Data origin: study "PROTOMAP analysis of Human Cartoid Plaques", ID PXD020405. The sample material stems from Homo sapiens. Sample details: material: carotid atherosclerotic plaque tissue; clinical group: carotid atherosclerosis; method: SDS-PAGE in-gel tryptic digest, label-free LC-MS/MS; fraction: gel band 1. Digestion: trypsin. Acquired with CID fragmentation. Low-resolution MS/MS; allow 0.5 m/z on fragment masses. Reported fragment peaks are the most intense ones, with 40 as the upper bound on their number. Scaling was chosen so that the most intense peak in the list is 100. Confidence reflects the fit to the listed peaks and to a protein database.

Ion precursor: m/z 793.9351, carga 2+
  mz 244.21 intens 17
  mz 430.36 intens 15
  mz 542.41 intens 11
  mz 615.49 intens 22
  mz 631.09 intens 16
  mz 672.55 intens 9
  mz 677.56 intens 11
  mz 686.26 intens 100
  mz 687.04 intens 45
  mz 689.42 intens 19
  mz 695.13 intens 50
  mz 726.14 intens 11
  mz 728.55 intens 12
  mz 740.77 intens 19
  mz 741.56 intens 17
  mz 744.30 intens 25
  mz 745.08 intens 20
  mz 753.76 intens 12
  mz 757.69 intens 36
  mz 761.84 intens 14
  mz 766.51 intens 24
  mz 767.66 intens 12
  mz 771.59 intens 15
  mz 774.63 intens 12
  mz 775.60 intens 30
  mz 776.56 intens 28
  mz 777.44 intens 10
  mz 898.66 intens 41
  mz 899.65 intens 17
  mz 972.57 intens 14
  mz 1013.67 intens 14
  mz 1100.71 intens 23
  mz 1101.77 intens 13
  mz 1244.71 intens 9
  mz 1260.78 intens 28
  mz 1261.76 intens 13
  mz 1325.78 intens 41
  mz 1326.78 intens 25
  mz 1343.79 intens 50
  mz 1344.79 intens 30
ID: VVQC(+57.02)SDLGLK(+57.02)SVPK
Estimated confidence: strong
Calculated mass: 1585.8498 Da | Intensity explained: 49% | Bonds covered: 10 of 13 | Order not fixed by the main ion series: L7-G8, P13-K14
Labelled peaks: 244.21 [y2], 430.36 [y4], 615.49 [y5], 631.09 [y11 2+], 672.55 [b12 2+], 689.42 [b6], 695.13 [y12 2+], 728.55 [y6], 898.66 [y8], 899.65 [y8 iso1], 972.57 [b9], 1013.67 [y9], 1100.71 [y10], 1101.77 [y10 iso1], 1244.71 [b11], 1260.78 [y11], 1261.76 [y11 iso1], 1325.78 [b12-H2O], 1343.79 [b12], 1344.79 [b12 iso1]